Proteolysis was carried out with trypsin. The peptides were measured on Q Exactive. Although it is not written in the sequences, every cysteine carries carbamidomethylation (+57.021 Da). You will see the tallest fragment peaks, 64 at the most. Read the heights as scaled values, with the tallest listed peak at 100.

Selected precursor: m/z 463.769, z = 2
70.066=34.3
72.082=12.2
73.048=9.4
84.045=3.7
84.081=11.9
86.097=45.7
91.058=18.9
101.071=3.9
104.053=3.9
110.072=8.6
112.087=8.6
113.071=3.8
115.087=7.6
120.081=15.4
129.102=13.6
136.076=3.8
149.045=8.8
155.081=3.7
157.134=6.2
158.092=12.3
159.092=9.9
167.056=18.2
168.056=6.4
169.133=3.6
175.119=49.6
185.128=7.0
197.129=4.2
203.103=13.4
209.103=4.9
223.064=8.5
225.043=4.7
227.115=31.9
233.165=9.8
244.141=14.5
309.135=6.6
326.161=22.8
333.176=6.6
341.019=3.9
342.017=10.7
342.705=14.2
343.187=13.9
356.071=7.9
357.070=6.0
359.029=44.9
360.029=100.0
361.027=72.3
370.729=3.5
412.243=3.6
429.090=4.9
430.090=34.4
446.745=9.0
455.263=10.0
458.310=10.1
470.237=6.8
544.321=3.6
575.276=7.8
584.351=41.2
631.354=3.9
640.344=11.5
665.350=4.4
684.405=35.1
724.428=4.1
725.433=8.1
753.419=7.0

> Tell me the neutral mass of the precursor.
By the relation M = (m/z − 1.00728) × 2, M is 925.523 Da.

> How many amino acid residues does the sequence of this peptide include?
The peptide has 7 residues.

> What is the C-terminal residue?
R = arginine.

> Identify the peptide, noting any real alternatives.
- WRPLQAR - probable, 95%

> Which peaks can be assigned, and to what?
{"y1": 175.119, "immonium L/I": 86.097, "y5": 584.351, "immonium P": 70.066, "b2-NH3": 326.161, "b2": 343.187, "y1-NH3": 158.092, "prec-NH3++": 455.263, "immonium W": 159.092, "immonium R-NH3": 112.087, "immonium Q": 101.071, "immonium Q-NH3": 84.045, "a3": 412.243, "y6++": 370.729}

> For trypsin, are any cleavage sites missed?
Missed sites: 0.

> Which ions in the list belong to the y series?
y1, y5 and y6.

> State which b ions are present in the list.
b2.